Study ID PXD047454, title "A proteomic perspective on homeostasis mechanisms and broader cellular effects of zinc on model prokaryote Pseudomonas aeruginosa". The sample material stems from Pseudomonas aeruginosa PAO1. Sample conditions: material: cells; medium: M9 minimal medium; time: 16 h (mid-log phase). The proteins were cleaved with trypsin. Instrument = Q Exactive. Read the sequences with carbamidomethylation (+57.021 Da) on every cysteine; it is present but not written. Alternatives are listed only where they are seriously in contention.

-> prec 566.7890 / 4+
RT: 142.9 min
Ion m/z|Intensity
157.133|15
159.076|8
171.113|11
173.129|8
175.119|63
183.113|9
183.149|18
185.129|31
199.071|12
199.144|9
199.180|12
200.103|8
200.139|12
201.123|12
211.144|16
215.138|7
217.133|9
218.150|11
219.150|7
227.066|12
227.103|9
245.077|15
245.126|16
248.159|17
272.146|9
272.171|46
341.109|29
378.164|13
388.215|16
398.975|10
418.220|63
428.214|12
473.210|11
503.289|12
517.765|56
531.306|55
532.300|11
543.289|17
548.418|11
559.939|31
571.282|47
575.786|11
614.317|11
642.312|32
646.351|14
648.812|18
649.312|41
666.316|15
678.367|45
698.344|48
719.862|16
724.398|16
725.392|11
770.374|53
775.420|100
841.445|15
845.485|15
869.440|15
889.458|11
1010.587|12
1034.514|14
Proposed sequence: DREGLAQVVFDPDRAETFAK, probable, 90%
Modifications: none; Monoisotopic mass: 2263.1233 Da; Backbone bonds with an ion: 8 of 19; Protein match: Aspartate--tRNA(Asp/Asn) ligase (aspS, Q51422); Organism: Pseudomonas aeruginosa; Precursor neutral mass: 2263.127 Da
Assignments: 218.150: y2 | 183.113: y3²⁺ | 1034.514: y9 | 517.765: y9²⁺ | 648.812: y11²⁺ | 698.344: y12²⁺ | 571.282: b5 | 642.312: b6 | 770.374: b7 | 869.440: b8 | 200.139: y2-H2O | 201.123: y2-NH3 | 649.312: y6-NH3 | 543.289: a5 | 841.445: a8 | 378.164: internal ETF